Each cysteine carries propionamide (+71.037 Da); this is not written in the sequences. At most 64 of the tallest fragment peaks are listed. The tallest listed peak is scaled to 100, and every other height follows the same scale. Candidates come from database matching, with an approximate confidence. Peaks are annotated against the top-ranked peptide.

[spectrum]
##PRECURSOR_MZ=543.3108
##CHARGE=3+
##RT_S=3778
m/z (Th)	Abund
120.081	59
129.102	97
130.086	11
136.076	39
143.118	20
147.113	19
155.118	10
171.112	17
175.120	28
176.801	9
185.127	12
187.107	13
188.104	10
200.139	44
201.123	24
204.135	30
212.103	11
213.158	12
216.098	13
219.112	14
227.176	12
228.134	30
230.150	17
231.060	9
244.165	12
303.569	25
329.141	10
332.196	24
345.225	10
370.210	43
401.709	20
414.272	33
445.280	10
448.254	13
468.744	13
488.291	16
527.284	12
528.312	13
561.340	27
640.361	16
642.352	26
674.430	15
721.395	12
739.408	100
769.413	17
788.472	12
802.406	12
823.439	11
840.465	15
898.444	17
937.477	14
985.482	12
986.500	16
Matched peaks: y1 at 147.113, y2 at 204.135, y4 at 414.272, y5 at 528.312, y6 at 642.352, y7 at 739.408, y7++ at 370.210, y8 at 840.465, b2 at 230.150, b4 at 448.254, b5 at 561.340, b6 at 674.430, b7 at 788.472, y1-H2O at 129.102, y1-NH3 at 130.086, y2-NH3 at 187.107, y8-NH3 at 823.439, y9-NH3 at 937.477, y9-H2O++ at 468.744, internal LG-CO at 143.118, internal LG at 171.112, internal NT-CO at 188.104, internal KA at 200.139, internal PN at 212.103, internal NT at 216.098, internal AF at 219.112, internal IL at 227.176, internal LN at 228.134, internal AFI at 332.196, internal AFIL at 445.280, internal FILN at 488.291, imm(F) at 120.081
Sequence: TKAFILNTPNNPLGK
Confidence in the match: 0.99
Mods: none
Molecular formula: C74H122N20O21
Theoretical neutral mass: 1626.9093 Da
Explained intensity: 70%
Backbone bonds with an ion: 11 of 14
Order not shown by the fragments: T1-K2, A3-F4, P12-L13

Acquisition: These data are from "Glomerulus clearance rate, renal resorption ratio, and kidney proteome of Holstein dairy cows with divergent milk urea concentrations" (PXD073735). Derived from Bos taurus. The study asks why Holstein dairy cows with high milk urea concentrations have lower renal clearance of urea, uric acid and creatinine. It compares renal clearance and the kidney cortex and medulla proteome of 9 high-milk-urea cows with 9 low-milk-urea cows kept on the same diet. Recorded for this sample: strain: German Holstein; material: kidney cortex and medulla; medium: total mixed ration, 15% crude protein. Proteolysis was carried out with trypsin. Tandem mass spectra were obtained on Q Exactive HF.